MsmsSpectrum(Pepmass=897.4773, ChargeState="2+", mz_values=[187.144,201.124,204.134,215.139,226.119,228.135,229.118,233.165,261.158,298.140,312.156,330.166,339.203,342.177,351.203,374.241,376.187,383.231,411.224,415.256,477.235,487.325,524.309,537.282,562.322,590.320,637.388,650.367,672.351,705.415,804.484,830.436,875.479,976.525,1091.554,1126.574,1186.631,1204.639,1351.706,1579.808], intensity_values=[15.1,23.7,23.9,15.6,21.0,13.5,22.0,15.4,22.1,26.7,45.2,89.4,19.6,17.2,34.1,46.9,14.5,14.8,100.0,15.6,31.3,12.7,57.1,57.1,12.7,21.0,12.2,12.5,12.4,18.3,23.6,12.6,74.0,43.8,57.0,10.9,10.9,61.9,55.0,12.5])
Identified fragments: {"330.166": "b(3)", "875.479": "y(7)", "1204.639": "y(10)", "537.282": "y(4)", "1091.554": "y(9)", "1351.706": "y(11)", "312.156": "b(3)-H2O", "976.525": "y(8)", "351.203": "y(3)", "477.235": "int(TDLF)", "204.134": "y(2)", "201.124": "int(DL-CO)", "261.158": "int(LF)", "229.118": "int(DL)", "590.320": "b(5)", "226.119": "int(PQ)", "339.203": "int(PQI)", "215.139": "b(2)", "233.165": "int(LF-CO)", "187.144": "a(2)", "376.187": "int(DLF)", "562.322": "a(5)", "1579.808": "y(13)", "650.367": "y(5)", "672.351": "int(PQIWF)", "1186.631": "y(10)-H2O", "1126.574": "b(10)-H2O"}
Proposed peptide: ITDLFLDTPQIWFGK
P(correct): 99%
Monoisotopic mass: 1792.9400 Da
Share of listed intensity explained: 69%
Cleavages seen: 11 of 14
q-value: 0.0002
From protein: Protein BCH1 (BCH1, Q05029)
Position in protein: 112-126

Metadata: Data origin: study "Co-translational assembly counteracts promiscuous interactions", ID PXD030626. The sample was sourced from Saccharomyces cerevisiae. The digestion used trypsin. Acquisition instrument: Orbitrap Fusion Lumos. Fragment peaks have been charge-reduced to 1+ wherever their charge could be determined.